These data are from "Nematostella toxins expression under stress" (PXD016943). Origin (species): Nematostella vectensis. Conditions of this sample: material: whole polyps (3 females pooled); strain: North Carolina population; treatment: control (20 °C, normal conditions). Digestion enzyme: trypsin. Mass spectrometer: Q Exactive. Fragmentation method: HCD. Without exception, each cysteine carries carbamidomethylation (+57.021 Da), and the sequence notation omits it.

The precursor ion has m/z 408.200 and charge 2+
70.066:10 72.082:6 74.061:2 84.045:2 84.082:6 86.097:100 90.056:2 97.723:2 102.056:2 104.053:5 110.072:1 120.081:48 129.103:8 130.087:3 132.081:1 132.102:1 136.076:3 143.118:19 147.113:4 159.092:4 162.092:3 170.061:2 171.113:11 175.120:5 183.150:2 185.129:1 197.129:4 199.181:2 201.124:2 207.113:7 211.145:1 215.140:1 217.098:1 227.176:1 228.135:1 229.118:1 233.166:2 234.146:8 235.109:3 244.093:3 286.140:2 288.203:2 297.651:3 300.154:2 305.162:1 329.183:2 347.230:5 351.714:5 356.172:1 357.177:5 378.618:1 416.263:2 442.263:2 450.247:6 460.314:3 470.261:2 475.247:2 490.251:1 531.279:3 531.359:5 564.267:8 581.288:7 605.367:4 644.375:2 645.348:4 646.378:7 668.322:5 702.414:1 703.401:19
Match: FSMGAFR
How sure: 90%
Modifications: none | Chemical formula: C37H54N10O9S | Monoisotopic mass: 814.3796 Da | Matched intensity: 24% | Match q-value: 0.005 | Species: Nematostella vectensis | Observed mass: 814.385 Da | Order taken from the database: G4-F6
Peak identities: [(104.053, "immonium M"), (120.081, "immonium F"), (175.120, "y1"), (207.113, "a2"), (217.098, "b2-H2O"), (235.109, "b2"), (305.162, "y2-NH3"), (450.247, "y4"), (564.267, "y5-NH3"), (581.288, "y5"), (668.322, "y6")]